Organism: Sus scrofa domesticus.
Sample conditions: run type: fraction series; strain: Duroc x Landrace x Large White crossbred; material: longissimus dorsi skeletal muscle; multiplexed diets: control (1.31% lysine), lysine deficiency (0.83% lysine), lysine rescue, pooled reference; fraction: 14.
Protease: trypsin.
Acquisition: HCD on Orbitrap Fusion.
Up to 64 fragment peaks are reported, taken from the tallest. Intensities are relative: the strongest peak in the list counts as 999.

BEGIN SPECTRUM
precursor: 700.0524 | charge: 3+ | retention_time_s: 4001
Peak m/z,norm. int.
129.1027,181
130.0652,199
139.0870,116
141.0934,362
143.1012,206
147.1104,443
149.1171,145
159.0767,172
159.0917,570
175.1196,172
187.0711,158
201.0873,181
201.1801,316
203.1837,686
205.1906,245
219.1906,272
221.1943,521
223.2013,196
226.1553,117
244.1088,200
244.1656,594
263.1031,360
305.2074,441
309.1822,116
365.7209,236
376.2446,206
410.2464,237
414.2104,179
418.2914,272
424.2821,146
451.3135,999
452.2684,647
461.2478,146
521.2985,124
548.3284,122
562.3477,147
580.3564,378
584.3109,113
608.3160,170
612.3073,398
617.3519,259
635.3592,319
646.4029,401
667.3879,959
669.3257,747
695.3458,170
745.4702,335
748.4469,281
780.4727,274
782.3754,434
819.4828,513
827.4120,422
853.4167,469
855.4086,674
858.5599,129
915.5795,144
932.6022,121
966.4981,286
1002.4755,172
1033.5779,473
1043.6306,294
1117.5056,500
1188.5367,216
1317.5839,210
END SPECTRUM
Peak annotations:
ion	m/z
y1	175.1196
y4	461.2478
y5	608.3160
y6	695.3458
y7	782.3754
y8	853.4167
y9	966.4981
b1	376.2446
b3	548.3284
b4	635.3592
b5	748.4469
b6	819.4828
b8	1033.5779
b4-H2O	617.3519
Sequence: [iTRAQ8plex]-ATASLAVDVIASSFGQTR (confident, 99%)
Elemental formula: C84[13C]7H152N25[15N]O30 | Calculated mass: 2097.1373 Da | Precursor mass error: -0.9 ppm | Intensity explained: 20% | Cleavages seen: 13 of 17 | Protein match: Arginase 2 (ARG2, A0A8D1QMC9) | Neutral mass: 2097.135 Da | Stretches of unproven order: T2-A3, V7-D8, G15-T17